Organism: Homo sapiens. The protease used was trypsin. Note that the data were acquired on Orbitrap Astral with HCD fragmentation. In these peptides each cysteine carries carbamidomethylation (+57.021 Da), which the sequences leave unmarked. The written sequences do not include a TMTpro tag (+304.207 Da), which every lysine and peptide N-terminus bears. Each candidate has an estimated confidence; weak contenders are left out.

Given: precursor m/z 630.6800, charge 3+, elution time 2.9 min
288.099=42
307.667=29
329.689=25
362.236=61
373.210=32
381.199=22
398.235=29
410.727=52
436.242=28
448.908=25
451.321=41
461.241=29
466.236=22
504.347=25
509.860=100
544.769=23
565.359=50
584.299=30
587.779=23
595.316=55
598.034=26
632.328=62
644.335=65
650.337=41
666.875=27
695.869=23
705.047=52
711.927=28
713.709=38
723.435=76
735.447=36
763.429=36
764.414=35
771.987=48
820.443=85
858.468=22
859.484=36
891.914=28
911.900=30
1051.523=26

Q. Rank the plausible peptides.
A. GNSSLGM(+15.99)TVSANK
Confidence in the match: confident

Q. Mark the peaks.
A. b1 = 362.236; y1 = 451.321; y2 = 565.359; b4-18 = 632.328; b4 = 650.337; y4 = 723.435; b5 = 763.429; b6 = 820.443; b8-17 = 1051.523

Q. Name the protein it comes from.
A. Multiple PDZ domain protein (MPDZ, O75970), residues 1014 to 1026.

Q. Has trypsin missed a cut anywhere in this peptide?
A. The peptide contains none.

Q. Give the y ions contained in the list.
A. y1, y2 and y4.

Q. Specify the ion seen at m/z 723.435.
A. Peak m/z 723.435 -> y4: the last 4 residues (SANK), charge 1+.